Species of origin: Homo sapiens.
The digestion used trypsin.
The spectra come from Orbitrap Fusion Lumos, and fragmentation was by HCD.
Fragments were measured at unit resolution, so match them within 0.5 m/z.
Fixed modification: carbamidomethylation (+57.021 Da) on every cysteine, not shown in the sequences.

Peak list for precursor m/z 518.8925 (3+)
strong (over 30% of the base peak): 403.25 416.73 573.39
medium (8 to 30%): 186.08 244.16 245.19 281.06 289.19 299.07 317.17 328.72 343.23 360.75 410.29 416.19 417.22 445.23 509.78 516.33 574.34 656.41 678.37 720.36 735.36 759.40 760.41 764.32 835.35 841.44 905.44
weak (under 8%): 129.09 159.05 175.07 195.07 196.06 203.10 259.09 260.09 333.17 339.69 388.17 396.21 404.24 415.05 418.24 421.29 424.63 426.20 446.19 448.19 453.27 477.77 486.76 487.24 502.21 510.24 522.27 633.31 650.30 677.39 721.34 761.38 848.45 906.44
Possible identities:
  MGQMAMGGAM[Oxidation]GINNR: 99%
PTMs: oxidation on M10; Mass error: -0.9 ppm; Backbone bonds with an ion: 11 of 14; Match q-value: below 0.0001; Neutral mass: 1553.656 Da; Order not fixed by the main ion series: M1-Q3, A5-M6
Peak labels: 573.39 is y5, 403.25 is y3, 720.36 is y6, 574.34 is y5 13C, 317.17 is b3, 905.44 is y9, 360.75 is y6++, 516.33 is y4, 835.35 is b9, 299.07 is b3-H2O, 764.32 is b8, 289.19 is y2, 175.07 is y1, 721.34 is y6 13C, 906.44 is y9 13C, 396.21 is y7++, 453.27 is y9++, 848.45 is y8, 502.21 is b5-NH3, 448.19 is b4, 404.24 is y3 13C, 650.30 is b6